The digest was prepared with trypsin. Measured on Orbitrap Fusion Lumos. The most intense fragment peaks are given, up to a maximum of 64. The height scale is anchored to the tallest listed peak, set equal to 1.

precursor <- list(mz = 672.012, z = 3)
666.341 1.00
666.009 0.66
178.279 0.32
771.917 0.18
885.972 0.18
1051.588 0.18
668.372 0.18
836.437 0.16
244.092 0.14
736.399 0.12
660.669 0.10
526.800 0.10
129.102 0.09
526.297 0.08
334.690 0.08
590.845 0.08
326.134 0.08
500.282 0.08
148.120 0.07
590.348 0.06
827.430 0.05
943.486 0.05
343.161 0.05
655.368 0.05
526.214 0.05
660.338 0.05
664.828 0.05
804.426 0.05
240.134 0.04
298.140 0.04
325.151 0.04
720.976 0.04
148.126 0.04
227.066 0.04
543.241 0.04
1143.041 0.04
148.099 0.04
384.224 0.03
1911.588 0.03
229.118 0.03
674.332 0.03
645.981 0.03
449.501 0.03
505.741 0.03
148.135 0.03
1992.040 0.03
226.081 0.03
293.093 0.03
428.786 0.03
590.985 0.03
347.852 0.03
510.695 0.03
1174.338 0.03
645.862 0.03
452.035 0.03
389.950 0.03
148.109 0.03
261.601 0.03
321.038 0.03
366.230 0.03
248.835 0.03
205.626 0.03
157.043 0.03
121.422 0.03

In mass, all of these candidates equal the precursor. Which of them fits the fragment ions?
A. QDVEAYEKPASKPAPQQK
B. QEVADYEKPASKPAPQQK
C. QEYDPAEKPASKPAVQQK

Which one? A, QDVEAYEKPASKPAPQQK.

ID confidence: 99%
Peak annotations:
129.102 y1-H2O
226.081 b2-H2O
227.066 b2-NH3
229.118 VE internal
244.092 b2
325.151 b3-H2O
326.134 b3-NH3
334.690 y6++
343.161 b3
384.224 KPAS internal
500.282 y4
526.214 b5-NH3
526.297 y10++
526.800 y10++ isotope
543.241 b5
590.348 y11++
590.845 y11++ isotope
590.985 y16+++
645.862 y12-H2O++
664.828 b12-H2O++
666.009 precursor-H2O+++
666.341 precursor-NH3+++
668.372 y6
736.399 y13++
771.917 y14++
827.430 y15-H2O++
836.437 y15++
885.972 y16++
943.486 y17++
1051.588 y10